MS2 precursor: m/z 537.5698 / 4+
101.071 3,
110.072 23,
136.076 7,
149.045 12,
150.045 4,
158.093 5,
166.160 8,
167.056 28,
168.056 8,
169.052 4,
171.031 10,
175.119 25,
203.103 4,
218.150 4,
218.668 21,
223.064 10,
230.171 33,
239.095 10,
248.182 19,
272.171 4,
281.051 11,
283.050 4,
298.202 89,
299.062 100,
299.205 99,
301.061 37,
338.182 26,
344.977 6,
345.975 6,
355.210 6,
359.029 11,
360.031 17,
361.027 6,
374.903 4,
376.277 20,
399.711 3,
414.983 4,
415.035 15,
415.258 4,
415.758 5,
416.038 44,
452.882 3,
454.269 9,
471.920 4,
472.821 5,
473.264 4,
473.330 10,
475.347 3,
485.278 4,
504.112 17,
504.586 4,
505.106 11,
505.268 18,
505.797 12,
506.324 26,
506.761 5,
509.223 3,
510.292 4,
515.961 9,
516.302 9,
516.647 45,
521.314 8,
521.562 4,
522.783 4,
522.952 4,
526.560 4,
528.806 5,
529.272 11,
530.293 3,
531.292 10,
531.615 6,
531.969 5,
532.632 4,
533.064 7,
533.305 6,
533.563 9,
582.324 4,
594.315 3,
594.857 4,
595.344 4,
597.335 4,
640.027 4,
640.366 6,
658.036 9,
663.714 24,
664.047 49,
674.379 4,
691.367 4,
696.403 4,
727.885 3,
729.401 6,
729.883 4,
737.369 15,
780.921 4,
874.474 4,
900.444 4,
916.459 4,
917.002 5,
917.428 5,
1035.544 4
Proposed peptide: [+229.1629]-K[+229.1629]NEEDENK[+229.1629]PK[+229.1629]
P(correct): 90%
Could also be: none
Mods: a TMT 6/10/11-plex tag on the N-terminus, a TMT 6/10/11-plex tag on K1, a TMT 6/10/11-plex tag on K8 and a TMT 6/10/11-plex tag on K10
Formula: C82[13C]16H163N19[15N]4O29
Calculated mass: 2146.2405 Da
Precursor error: +4.5 ppm
Cleavages seen: 6 of 9
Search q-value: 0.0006
From protein: SBF1/SBF2 domain-containing protein (6430548M08Rikl, A6IZL7)
Observed mass: 2146.250 Da
Matched peaks: 230.17: cleaved tag; 376.28: y1; 415.76: b3²⁺; 472.82: y4²⁺; 473.33: y2; 533.06: p-H2O⁴⁺; 594.86: y6²⁺; 780.92: y9²⁺

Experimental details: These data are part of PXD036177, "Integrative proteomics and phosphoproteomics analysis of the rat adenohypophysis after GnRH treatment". Sample origin: Rattus norvegicus. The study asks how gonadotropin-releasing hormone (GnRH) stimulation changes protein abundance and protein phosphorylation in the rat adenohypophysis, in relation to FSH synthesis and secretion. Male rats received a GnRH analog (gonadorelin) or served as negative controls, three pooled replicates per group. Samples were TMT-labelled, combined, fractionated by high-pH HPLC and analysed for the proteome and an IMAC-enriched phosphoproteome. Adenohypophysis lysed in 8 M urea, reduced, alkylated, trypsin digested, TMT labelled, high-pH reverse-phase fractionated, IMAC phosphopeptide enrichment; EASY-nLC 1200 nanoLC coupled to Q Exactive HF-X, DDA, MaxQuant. Sample details: material: adenohypophysis; multiplexed conditions: negative control and GnRH (gonadorelin) treated. Proteins were subjected to digestion with trypsin. The method of fragmentation was HCD.